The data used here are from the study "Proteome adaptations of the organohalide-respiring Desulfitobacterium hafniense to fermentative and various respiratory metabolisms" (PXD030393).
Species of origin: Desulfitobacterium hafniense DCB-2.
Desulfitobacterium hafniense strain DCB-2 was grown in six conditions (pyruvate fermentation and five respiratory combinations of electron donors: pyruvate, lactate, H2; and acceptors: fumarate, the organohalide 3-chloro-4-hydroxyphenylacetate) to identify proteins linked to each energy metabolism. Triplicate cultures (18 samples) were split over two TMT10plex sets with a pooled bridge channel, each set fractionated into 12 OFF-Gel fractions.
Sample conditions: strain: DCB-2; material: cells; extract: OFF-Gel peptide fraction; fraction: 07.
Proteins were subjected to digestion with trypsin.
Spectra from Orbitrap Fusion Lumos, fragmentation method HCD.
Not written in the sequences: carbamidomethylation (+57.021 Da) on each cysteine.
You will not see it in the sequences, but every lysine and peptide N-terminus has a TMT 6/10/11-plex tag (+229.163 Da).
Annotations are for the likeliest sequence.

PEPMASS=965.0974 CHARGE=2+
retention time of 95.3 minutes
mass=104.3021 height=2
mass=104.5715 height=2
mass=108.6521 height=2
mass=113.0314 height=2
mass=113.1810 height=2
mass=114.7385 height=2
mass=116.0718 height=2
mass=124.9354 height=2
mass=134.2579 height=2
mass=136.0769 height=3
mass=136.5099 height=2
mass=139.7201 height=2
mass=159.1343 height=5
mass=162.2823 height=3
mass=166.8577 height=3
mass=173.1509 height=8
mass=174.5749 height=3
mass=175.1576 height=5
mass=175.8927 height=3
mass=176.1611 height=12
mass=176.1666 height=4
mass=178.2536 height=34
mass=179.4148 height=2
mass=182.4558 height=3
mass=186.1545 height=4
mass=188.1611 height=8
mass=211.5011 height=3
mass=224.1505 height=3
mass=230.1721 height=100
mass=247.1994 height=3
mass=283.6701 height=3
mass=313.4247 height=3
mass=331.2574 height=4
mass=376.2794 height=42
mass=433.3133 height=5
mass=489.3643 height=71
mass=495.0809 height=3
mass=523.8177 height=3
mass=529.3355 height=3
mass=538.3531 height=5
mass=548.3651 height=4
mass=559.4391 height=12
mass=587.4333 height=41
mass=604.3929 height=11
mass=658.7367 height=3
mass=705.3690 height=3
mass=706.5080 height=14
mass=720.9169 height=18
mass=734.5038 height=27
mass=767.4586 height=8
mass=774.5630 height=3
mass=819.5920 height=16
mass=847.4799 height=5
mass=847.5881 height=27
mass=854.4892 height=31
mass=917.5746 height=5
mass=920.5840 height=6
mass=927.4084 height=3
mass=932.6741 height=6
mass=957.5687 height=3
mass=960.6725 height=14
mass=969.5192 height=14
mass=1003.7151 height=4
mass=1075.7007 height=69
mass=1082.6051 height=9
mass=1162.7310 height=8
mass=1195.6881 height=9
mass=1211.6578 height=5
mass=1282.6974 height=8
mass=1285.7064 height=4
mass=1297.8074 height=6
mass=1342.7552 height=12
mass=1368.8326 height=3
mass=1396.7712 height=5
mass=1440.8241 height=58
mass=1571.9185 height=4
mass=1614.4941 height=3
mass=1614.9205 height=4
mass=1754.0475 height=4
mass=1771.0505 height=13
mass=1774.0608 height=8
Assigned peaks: 376.28 y1 +K; 489.36 y2 +I; 604.39 y3 +D; 767.46 y4 +Y; 854.49 y5 +S; 969.52 y6 +D; 1082.61 y7 +L; 1195.69 y8 +L; 1342.76 y9 +F; 587.43 b1 +K; 734.50 b2 +F; 847.59 b3 +L; 960.67 b4 +L; 1075.70 b5 +D; 538.35 b5(2+); 1162.73 b6 +S; 1440.82 b8 +YD; 720.92 b8(2+); 559.44 a1; 706.51 a2; 819.59 a3; 932.67 a4; 136.08 immonium Y; 230.17 intact tag
Proposed peptide: KFLLDSYDIK
How sure: near certain
Next best: none found
Modifications: only the fixed ones; Error: +10.9 ppm; Explained intensity: 71%; Cleavages seen: 9 of 9; From protein: Ni/Fe-hydrogenase, b-type cytochrome subunit (Dhaf_2741, B8FWF5); Residues the ladder does not order: none